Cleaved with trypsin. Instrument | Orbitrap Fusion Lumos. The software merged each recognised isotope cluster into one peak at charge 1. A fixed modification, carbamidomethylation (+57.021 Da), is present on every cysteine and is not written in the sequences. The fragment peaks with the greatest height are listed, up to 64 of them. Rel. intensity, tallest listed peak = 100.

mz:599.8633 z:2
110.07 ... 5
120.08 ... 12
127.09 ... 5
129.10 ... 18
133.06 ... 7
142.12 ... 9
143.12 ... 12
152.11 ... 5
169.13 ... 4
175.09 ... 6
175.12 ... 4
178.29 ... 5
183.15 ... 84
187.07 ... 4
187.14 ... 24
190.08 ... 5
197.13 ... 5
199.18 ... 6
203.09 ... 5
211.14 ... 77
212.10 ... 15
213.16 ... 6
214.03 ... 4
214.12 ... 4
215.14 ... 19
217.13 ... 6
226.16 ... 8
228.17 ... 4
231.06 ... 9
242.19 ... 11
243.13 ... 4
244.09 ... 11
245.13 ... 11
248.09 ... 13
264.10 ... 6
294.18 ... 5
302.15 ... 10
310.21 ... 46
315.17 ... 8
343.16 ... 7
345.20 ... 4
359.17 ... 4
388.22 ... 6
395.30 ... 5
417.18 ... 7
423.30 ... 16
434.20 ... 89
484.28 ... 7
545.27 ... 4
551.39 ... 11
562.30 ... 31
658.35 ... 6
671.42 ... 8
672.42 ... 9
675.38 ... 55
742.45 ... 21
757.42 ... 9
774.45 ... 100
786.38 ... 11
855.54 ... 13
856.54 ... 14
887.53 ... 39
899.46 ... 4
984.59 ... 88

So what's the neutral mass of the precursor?
The calculation (m/z − 1.00728) × 2 returns 1197.712 Da.

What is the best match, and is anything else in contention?
LTPLVLKPFGN
ID confidence: near certain, 99%

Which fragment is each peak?
133.06: y1
190.08: y2
434.20: y4
562.30: y5
675.38: y6
774.45: y7
887.53: y8
984.59: y9
215.14: b2
417.18: y4-NH3
545.27: y5-NH3
658.35: y6-NH3
757.42: y7-NH3
484.28: y9-NH3 2+
197.13: b2-H2O
294.18: b3-H2O
187.14: a2
183.15: PL-CO internal
211.14: PL internal
213.16: LV internal
217.13: PF-CO internal
226.16: KP internal
242.19: LK internal
245.13: PF internal
302.15: PFG internal
310.21: PLV internal
423.30: PLVL internal
551.39: PLVLK internal
120.08: immonium F

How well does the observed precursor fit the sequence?
Calculated m/z: 599.8633; error: -0.1 ppm.